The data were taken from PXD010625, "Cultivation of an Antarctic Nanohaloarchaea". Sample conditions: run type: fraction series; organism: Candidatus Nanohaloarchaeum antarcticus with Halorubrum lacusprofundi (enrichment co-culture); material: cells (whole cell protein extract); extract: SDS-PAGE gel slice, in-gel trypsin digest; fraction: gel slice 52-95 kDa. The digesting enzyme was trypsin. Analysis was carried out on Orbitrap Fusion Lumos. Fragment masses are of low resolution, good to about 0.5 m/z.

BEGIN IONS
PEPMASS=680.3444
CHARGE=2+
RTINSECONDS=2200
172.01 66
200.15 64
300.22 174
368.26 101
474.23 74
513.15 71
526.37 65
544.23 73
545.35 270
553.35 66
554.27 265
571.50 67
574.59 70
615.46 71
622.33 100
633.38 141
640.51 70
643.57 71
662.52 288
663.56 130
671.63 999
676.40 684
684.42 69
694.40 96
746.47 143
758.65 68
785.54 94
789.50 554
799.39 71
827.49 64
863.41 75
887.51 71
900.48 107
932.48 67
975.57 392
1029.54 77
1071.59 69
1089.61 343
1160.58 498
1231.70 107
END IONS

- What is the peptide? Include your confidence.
  QAANWIMGELAR
Probability correct: 0.99

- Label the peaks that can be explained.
  671.63 = prec-H2O(2+) | 676.40 = y(6) | 789.50 = y(7) | 1160.58 = y(10) | 975.57 = y(8) | 1089.61 = y(9) | 545.35 = y(5) | 554.27 = b(5)-NH3 | 1231.70 = y(11) | 368.26 = b(4)-NH3 | 1071.59 = y(9)-H2O | 684.42 = b(6) | 571.50 = b(5) | 172.01 = a(2) | 553.35 = b(5)-H2O | 200.15 = b(2)

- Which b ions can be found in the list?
  b2, b5 and b6.

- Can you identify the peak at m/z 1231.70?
  Peak m/z 1231.70 -> y(11): the last 11 residues (AANWIMGELAR), charge 1+.